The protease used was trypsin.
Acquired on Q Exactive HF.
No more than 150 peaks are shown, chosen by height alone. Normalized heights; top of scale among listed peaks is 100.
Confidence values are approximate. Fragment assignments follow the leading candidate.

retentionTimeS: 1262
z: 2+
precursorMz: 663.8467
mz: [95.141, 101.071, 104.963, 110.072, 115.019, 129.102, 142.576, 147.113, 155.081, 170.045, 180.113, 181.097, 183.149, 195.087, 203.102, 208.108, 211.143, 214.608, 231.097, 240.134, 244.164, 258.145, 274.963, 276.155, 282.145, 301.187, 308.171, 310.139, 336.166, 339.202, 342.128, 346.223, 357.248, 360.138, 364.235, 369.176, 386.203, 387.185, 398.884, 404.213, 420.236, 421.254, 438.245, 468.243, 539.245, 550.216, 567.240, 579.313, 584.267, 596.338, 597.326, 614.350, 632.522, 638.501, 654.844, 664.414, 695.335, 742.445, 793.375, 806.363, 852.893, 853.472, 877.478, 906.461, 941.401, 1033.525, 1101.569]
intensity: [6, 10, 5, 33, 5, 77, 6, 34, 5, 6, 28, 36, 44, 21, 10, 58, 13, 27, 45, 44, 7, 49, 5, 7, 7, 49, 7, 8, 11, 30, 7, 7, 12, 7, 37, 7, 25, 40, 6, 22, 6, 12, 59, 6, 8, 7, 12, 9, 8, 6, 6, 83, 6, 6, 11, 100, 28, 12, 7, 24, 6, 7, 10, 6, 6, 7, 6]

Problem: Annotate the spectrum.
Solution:
147.113	y1
276.155	y2
404.213	y3
614.350	y5
742.445	y6
1101.569	y9
129.102	y1-H2O
258.145	y2-H2O
386.203	y3-H2O
387.185	y3-NH3
596.338	y5-H2O
597.326	y5-NH3
853.472	y7-H2O
208.108	b2-H2O
310.139	b3-NH3
567.240	b5-H2O
695.335	b6-H2O
793.375	b7-NH3
906.461	b8-NH3
1033.525	b9-H2O
101.071	a1
654.844	precursor-H2O++
339.202	int PIQ
342.128	int TEE-H2O
360.138	int TEE
468.243	int PIQE

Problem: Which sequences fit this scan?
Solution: QPTEEKPIQEK
Assignment confidence: very high, 99%